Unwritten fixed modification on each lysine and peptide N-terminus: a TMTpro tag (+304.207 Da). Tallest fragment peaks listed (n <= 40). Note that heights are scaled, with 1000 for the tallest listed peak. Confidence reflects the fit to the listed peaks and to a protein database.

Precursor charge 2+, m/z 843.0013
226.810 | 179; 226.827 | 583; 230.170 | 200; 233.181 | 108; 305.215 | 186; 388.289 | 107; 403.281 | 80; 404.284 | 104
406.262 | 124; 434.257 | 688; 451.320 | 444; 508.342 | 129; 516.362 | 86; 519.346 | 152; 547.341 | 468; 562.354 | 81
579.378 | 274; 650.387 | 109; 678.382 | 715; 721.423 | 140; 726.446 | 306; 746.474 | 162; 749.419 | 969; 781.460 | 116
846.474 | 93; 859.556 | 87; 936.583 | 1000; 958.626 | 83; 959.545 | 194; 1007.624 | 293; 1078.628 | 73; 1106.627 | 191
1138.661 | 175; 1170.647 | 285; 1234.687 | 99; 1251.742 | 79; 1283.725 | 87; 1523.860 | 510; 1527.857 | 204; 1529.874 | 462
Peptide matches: {"EIMAPLFQK": "99%"}
Mass error: +0.1 ppm
Backbone bonds with an ion: 8 of 8
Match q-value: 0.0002
Measured neutral mass: 1683.988 Da
Residues the ladder does not order: none
Matched peaks:
cleaved tag: 305.215
a1: 406.262
b1: 434.257
y1: 451.320
a2: 519.346
b2: 547.341
y2-NH3: 562.354
y2: 579.378
a3: 650.387
b3: 678.382
a4: 721.423
y3: 726.446
b4: 749.419
b5: 846.474
y5: 936.583
y6: 1007.624
a7: 1078.628
b7: 1106.627
y7: 1138.661
b8: 1234.687
y8: 1251.742

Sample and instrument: The sample was digested using trypsin. Run on Orbitrap Fusion Lumos.